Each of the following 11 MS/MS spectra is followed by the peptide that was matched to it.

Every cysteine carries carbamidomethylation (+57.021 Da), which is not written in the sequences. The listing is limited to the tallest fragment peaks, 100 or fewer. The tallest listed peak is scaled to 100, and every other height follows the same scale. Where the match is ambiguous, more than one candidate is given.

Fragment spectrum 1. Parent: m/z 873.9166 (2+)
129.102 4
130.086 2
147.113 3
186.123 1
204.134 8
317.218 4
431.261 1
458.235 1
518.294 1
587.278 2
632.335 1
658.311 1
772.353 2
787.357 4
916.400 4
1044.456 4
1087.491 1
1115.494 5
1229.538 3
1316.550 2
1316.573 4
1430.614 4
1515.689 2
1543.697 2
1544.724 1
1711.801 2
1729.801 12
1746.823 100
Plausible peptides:
#1 RTAEEAEEQANSNLGK	99%
Theoretical neutral mass: 1745.8180 Da | Error: +0.4 ppm | Precursor neutral mass: 1745.819 Da | Order not fixed by the main ion series: R1-E4
Marked peaks:
mz,ion
129.102,y(1)-H2O
130.086,y(1)-NH3
147.113,y(1)
186.123,y(2)-H2O
204.134,y(2)
317.218,y(3)
431.261,y(4)
458.235,b(4)
518.294,y(5)
587.278,b(5)
632.335,y(6)
658.311,b(6)
772.353,b(14) 2+
787.357,b(7)
916.400,b(8)
1044.456,b(9)
1115.494,b(10)
1229.538,b(11)
1316.573,b(12)
1430.614,b(13)
1543.697,b(14)
1746.823,parent

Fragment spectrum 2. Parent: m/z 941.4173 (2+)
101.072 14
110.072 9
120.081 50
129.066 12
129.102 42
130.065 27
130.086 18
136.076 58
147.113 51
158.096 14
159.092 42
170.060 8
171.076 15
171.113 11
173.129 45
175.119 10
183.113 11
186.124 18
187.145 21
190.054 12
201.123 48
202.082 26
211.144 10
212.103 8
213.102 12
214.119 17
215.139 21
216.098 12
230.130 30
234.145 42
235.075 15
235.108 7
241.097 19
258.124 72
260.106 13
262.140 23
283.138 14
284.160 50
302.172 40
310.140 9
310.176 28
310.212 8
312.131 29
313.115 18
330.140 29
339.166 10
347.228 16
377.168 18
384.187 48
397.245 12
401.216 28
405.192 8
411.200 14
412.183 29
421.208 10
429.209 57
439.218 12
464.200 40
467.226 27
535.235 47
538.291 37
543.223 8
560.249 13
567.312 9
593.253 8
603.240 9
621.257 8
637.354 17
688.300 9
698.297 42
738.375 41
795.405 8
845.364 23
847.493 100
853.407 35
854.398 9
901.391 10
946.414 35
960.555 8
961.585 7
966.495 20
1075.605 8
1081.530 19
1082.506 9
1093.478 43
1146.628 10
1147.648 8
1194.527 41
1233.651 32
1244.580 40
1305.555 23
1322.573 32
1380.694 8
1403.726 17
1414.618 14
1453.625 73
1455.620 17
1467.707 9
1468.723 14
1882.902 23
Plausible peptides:
#1 AGSNVMQTFTFYASDDK	99%
Theoretical neutral mass: 1880.8251 Da | Error: -2.7 ppm | Organism: Danio rerio | Precursor neutral mass: 1880.820 Da | Order not fixed by the main ion series: A1-G2
Marked peaks:
mz,ion
101.072,a(2)
120.081,F immonium
129.066,b(2)
129.102,y(1)-H2O
130.086,y(1)-NH3
136.076,Y immonium
147.113,y(1)
216.098,b(3)
262.140,y(2)
312.131,b(4)-H2O
313.115,b(4)-NH3
330.140,b(4)
377.168,y(3)
401.216,a(5)
411.200,b(5)-H2O
412.183,b(5)-NH3
429.209,b(5)
464.200,y(4)
535.235,y(5)
543.223,b(6)-NH3
560.249,b(6)
688.300,b(7)
698.297,y(6)
845.364,y(7)
946.414,y(8)
1093.478,y(9)
1194.527,y(10)
1305.555,y(11)-NH3
1322.573,y(11)
1453.625,y(12)

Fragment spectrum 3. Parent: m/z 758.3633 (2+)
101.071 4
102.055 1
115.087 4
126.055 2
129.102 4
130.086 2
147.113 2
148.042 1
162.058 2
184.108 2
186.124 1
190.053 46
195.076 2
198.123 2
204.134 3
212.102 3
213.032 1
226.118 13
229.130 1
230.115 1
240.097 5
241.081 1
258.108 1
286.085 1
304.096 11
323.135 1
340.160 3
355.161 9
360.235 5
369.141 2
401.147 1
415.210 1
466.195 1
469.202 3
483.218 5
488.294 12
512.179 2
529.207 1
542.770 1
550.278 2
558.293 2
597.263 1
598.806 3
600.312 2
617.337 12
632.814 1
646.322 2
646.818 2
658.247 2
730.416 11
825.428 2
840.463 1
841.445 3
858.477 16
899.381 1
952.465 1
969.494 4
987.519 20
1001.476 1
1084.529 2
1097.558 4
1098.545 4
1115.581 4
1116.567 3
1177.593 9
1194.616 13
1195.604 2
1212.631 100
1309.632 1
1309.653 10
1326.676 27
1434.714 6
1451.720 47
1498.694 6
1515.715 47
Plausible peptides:
#1 [+42.0106]-M[+15.9949]NPQEQLEQRGK	99%
Theoretical neutral mass: 1514.7147 Da | Error: -1.8 ppm | Organism: Danio rerio | Precursor neutral mass: 1514.712 Da | Order not fixed by the main ion series: none
Marked peaks:
mz,ion
101.071,Q immonium
102.055,E immonium
129.102,y(1)-H2O
130.086,y(1)-NH3
147.113,y(1)
162.058,a(1)
184.108,NP-CO internal
186.124,y(2)-H2O
190.053,b(1)
198.123,PQ-CO internal
204.134,y(2)
212.102,NP internal
226.118,PQ internal
230.115,QE-CO internal
240.097,b(2)-CH4SO
258.108,QE internal
286.085,b(2)-H2O
304.096,b(2)
340.160,NPQ internal
355.161,PQE internal
360.235,y(3)
401.147,b(3)
469.202,NPQE internal
483.218,PQEQ internal
488.294,y(4)
512.179,b(4)-NH3
529.207,b(4)
558.293,y(9) 2+
600.312,y(5)-NH3
617.337,y(5)
658.247,b(5)
730.416,y(6)
840.463,y(7)-H2O
841.445,y(7)-NH3
858.477,y(7)
987.519,y(8)
1097.558,y(9)-H2O
1098.545,y(9)-NH3
1115.581,y(9)
1194.616,y(10)-H2O
1195.604,y(10)-NH3
1212.631,y(10)
1309.653,y(11)-NH3
1326.676,y(11)
1515.715,parent

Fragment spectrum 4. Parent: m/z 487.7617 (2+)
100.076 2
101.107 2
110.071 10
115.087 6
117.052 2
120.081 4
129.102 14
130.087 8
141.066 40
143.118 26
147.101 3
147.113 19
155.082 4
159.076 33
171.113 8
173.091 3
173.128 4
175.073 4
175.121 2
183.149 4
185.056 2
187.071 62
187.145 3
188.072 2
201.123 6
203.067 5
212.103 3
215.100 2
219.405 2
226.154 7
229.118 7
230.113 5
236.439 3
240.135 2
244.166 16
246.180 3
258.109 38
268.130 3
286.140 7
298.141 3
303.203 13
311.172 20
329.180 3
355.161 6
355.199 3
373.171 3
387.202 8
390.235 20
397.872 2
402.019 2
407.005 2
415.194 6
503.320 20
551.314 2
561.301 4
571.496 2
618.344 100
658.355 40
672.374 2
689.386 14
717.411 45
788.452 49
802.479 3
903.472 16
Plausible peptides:
#1 ADAVDLSGVK	99%
Theoretical neutral mass: 973.5080 Da | Error: +0.8 ppm | Organism: Danio rerio | Precursor neutral mass: 973.509 Da | Order not fixed by the main ion series: none
Marked peaks:
mz,ion
101.107,K immonium
129.102,y(1)-H2O
130.087,y(1)-NH3
143.118,AV-CO internal
147.113,y(1)
159.076,a(2)
171.113,AV internal
173.128,LS-CO internal
187.071,b(2)
201.123,LS internal
215.100,VD internal
229.118,DL internal
230.113,a(3)
246.180,y(2)
258.109,b(3)
286.140,DAV internal
303.203,y(3)
373.171,DLSG internal
390.235,y(4)
503.320,y(5)
618.344,y(6)
717.411,y(7)
788.452,y(8)
903.472,y(9)

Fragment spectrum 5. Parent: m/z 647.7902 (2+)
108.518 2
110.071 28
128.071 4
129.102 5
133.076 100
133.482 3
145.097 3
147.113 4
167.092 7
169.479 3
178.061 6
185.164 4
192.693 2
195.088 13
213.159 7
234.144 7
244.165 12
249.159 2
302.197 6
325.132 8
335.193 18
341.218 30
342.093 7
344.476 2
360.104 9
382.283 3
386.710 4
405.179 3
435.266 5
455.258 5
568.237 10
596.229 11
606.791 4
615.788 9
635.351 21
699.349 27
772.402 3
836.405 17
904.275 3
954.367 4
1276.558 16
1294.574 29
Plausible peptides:
#1 EDDVHPM[+15.9949]NPPK	99%
Theoretical neutral mass: 1293.5660 Da | Error: -0.1 ppm | Precursor neutral mass: 1293.566 Da | Order not fixed by the main ion series: E1-D3, P6-M7
Marked peaks:
mz,ion
110.071,H immonium
129.102,y(1)-H2O
147.113,y(1)
244.165,y(2)
341.218,y(3)
342.093,b(3)-H2O
360.104,b(3)
455.258,y(4)
568.237,a(5)
596.229,b(5)
615.788,parent-CH4SO 2+
635.351,y(6)-CH4SO
699.349,y(6)
836.405,y(7)
954.367,b(8)
1294.574,parent

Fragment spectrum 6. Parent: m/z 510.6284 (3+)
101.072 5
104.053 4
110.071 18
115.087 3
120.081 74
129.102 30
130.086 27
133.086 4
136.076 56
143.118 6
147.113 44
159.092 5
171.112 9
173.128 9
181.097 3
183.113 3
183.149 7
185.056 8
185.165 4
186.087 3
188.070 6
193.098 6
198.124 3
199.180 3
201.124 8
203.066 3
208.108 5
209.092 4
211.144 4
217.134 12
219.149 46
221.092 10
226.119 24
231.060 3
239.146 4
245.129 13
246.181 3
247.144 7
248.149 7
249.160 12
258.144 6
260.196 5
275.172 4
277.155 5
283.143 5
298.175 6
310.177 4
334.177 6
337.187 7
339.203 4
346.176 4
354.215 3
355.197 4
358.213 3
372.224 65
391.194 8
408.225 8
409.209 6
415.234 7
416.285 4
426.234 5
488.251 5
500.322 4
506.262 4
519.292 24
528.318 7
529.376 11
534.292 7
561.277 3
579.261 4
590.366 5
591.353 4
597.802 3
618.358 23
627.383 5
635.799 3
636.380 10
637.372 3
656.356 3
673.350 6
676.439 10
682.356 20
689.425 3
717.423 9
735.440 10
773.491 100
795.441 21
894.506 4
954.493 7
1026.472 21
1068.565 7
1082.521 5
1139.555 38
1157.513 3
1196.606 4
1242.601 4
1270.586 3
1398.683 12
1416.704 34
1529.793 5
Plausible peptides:
#1 QPISPLVLYFPQK	99%
Theoretical neutral mass: 1528.8654 Da | Error: -1.3 ppm | Organism: Danio rerio | Precursor neutral mass: 1528.863 Da | Order not fixed by the main ion series: Q1-P2, P5-L6
Marked peaks:
mz,ion
101.072,a(1)
120.081,F immonium
129.102,y(1)-H2O
130.086,y(1)-NH3
136.076,Y immonium
147.113,y(1)
173.128,IS-CO internal
183.113,IS-H2O internal
183.149,PI-CO internal
198.124,a(2)
201.124,IS internal
208.108,b(2)-H2O
209.092,b(2)-NH3
211.144,PI internal
217.134,FP-CO internal
226.119,b(2)
245.129,FP internal
249.160,LY-CO internal
258.144,y(2)-NH3
275.172,y(2)
277.155,LY internal
298.175,PIS internal
339.203,b(3)
354.215,y(3)-H2O
355.197,y(3)-NH3
372.224,y(3)
408.225,b(4)-H2O
409.209,b(4)-NH3
426.234,b(4)
506.262,b(5)-NH3
519.292,y(4)
618.358,b(6)-H2O
682.356,y(5)
717.423,b(7)-H2O
735.440,b(7)
795.441,y(6)
894.506,y(7)

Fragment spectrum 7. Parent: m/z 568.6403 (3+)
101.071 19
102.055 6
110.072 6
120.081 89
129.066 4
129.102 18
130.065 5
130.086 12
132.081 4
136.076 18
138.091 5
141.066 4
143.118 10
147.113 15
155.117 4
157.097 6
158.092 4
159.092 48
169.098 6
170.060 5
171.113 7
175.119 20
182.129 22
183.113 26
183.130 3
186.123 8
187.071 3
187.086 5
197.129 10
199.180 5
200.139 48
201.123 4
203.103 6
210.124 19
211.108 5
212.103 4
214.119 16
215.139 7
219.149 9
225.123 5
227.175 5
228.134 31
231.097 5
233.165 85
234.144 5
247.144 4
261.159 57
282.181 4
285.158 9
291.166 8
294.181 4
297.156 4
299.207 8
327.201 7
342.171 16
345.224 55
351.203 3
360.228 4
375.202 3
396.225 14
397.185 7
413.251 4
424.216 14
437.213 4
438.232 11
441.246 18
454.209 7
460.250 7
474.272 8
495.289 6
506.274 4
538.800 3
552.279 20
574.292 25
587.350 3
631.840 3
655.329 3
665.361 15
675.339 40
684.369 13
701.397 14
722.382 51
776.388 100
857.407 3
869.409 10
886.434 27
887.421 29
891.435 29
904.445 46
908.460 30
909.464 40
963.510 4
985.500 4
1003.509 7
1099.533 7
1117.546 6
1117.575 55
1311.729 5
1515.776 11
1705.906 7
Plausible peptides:
#1 LFVGGLNVQTTNDGLR	99%
Theoretical neutral mass: 1702.9002 Da | Error: -0.7 ppm | Organism: Danio rerio | Precursor neutral mass: 1702.899 Da | Order not fixed by the main ion series: L1-F2, G14-L15
Marked peaks:
mz,ion
101.071,Q immonium
120.081,F immonium
129.102,VG-CO internal
143.118,GL-CO internal
157.097,VG internal
158.092,y(1)-NH3
171.113,GL internal
175.119,y(1)
186.123,NV-CO internal
200.139,LN-CO internal
203.103,TT internal
214.119,NV internal
219.149,FV-CO internal
228.134,LN internal
233.165,a(2)
247.144,FV internal
261.159,b(2)
285.158,GLN internal
327.201,LNV internal
345.224,y(3)
360.228,b(3)
460.250,y(4)
474.272,b(5)
574.292,y(5)
587.350,b(6)
675.339,y(6)
684.369,b(7)-NH3
701.397,b(7)
722.382,y(14) 2+
776.388,y(7)
886.434,y(8)-H2O
887.421,y(8)-NH3
904.445,y(8)
985.500,y(9)-H2O
1003.509,y(9)
1099.533,y(10)-H2O
1117.546,y(10)

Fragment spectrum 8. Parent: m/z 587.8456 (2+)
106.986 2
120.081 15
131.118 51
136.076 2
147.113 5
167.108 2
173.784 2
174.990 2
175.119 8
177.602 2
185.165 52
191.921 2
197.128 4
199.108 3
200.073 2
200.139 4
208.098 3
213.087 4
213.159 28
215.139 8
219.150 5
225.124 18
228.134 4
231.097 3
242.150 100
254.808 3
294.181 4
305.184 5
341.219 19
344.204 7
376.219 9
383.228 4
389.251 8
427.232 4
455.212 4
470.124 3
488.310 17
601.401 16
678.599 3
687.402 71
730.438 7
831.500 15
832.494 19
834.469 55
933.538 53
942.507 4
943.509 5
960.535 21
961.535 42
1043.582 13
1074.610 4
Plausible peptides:
#1 LQVFPTIASAK	99%
Theoretical neutral mass: 1173.6758 Da | Error: +0.8 ppm | Organism: Danio rerio | Precursor neutral mass: 1173.677 Da | Order not fixed by the main ion series: L1-Q2, P5-I7, S9-A10
Marked peaks:
mz,ion
120.081,F immonium
147.113,y(1)
197.128,TI-H2O internal
199.108,PT internal
200.139,y(2)-H2O
215.139,TI internal
225.124,b(2)-NH3
228.134,QV internal
242.150,b(2)
305.184,y(3)
341.219,b(3)
344.204,y(7) 2+
376.219,y(4)
383.228,PTIA internal
687.402,y(7)
834.469,y(8)
933.538,y(9)
1043.582,y(10)-H2O

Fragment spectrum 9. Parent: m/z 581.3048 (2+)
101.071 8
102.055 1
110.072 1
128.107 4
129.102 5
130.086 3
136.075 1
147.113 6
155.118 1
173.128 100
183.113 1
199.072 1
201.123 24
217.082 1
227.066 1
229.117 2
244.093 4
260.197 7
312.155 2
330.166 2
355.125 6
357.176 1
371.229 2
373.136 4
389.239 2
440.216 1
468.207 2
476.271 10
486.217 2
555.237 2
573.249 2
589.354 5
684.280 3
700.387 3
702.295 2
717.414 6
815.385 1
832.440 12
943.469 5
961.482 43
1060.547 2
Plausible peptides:
#1 TVEDQLSEIK	99%
Theoretical neutral mass: 1160.5925 Da | Error: +2.2 ppm | Precursor neutral mass: 1160.595 Da | Order not fixed by the main ion series: none
Marked peaks:
mz,ion
101.071,Q immonium
102.055,E immonium
129.102,y(1)-H2O
130.086,y(1)-NH3
147.113,y(1)
173.128,a(2)
183.113,b(2)-H2O
199.072,SE-H2O internal
201.123,b(2)
217.082,SE internal
229.117,VE internal
244.093,DQ internal
260.197,y(2)
312.155,b(3)-H2O
330.166,b(3)
355.125,EDQ-H2O internal
357.176,DQL internal
371.229,y(3)-H2O
373.136,EDQ internal
389.239,y(3)
476.271,y(4)
486.217,EDQL internal
555.237,b(5)-H2O
573.249,b(5)
589.354,y(5)
700.387,y(6)-NH3
717.414,y(6)
832.440,y(7)
943.469,y(8)-H2O
961.482,y(8)
1060.547,y(9)

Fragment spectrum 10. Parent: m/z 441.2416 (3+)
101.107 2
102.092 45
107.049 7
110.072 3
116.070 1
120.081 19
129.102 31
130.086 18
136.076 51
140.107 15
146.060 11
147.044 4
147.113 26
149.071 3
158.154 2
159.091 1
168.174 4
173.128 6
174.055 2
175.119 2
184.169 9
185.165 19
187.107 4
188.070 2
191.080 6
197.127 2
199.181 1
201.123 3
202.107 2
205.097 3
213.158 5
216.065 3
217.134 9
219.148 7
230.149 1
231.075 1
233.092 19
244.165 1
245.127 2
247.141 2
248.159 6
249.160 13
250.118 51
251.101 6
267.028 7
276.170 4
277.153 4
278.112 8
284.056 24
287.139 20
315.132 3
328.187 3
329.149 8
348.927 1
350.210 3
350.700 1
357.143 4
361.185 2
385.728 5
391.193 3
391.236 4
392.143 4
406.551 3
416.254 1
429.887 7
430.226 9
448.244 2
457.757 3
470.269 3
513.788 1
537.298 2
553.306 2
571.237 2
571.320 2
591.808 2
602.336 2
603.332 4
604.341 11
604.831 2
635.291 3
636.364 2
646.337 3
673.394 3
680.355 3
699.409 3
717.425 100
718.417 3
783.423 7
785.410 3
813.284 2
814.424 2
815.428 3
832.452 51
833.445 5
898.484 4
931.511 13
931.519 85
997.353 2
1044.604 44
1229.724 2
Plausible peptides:
#1 NYLVDLREATK	99%
Theoretical neutral mass: 1320.7038 Da | Error: -0.6 ppm | Organism: Danio rerio | Precursor neutral mass: 1320.703 Da | Order not fixed by the main ion series: N1-Y2, E8-A9
Marked peaks:
mz,ion
101.107,K immonium
116.070,y(2)-NH3 2+
129.102,y(1)-H2O
130.086,y(1)-NH3
136.076,Y immonium
147.113,y(1)
185.165,LV-CO internal
213.158,LV internal
230.149,y(2)-H2O
248.159,y(2)
249.160,YL-CO internal
250.118,a(2)
277.153,YL internal
278.112,b(2)
328.187,LVD internal
350.210,y(6)-H2O 2+
350.700,y(6)-NH3 2+
391.193,b(3)
430.226,y(4)-H2O
448.244,y(4)
470.269,LREA internal
604.341,y(5)
699.409,y(6)-H2O
717.425,y(6)
815.428,y(7)-NH3
832.452,y(7)
931.519,y(8)
1044.604,y(9)

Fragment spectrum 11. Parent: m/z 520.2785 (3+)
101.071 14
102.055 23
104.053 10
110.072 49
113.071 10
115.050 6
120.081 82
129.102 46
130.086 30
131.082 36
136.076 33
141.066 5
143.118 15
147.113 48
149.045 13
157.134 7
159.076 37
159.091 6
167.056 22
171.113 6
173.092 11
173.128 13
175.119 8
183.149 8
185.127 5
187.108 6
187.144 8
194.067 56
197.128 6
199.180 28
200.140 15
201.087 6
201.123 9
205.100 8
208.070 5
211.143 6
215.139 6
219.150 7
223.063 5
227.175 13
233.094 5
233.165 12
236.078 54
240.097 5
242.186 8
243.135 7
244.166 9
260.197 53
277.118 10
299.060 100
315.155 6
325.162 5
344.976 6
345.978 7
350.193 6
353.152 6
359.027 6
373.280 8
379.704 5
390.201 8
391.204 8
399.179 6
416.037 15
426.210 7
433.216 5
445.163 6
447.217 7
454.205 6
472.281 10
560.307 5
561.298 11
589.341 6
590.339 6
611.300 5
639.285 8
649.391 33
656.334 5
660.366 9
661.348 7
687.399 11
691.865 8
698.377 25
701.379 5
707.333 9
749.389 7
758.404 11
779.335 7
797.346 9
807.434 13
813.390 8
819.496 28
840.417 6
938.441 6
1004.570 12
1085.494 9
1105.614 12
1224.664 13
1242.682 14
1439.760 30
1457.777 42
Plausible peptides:
#1 TGGTHTGQGLEFILK	99%
Theoretical neutral mass: 1557.8151 Da | Error: -0.9 ppm | Organism: Danio rerio | Precursor neutral mass: 1557.814 Da | Order not fixed by the main ion series: G3-T4, G7-Q8, E11-F12
Marked peaks:
mz,ion
101.071,Q immonium
102.055,E immonium
110.072,H immonium
120.081,F immonium
129.102,y(1)-H2O
130.086,y(1)-NH3
131.082,a(2)
141.066,b(2)-H2O
147.113,y(1)
159.076,b(2)
187.144,y(3) 2+
242.186,y(2)-H2O
260.197,y(2)
373.280,y(3)
390.201,LEF internal
399.179,b(9) 2+
426.210,a(5)
454.205,b(5)
649.391,y(5)
779.335,b(9)-H2O
797.346,b(9)
819.496,y(7)
1004.570,y(9)
1105.614,y(10)
1224.664,y(11)-H2O
1242.682,y(11)
1439.760,y(14)-H2O
1457.777,y(14)

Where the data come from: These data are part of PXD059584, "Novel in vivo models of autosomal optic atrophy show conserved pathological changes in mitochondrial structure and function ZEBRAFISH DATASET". Sample from Danio rerio. The study tests how loss of Opa1, the gene behind autosomal optic atrophy, affects mitochondrial proteins in vivo, using zebrafish opa1 crispant larvae. Heads of opa1 crispant and buffer-injected control larvae at about 123 hours post fertilisation were compared by label-free proteomics. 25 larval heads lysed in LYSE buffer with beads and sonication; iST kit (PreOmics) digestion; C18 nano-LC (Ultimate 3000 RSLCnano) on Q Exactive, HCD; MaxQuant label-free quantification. The peptides come from proteins digested with trypsin. MS instrument: Q Exactive. Charge deconvolution was applied to those fragments whose charge was readable.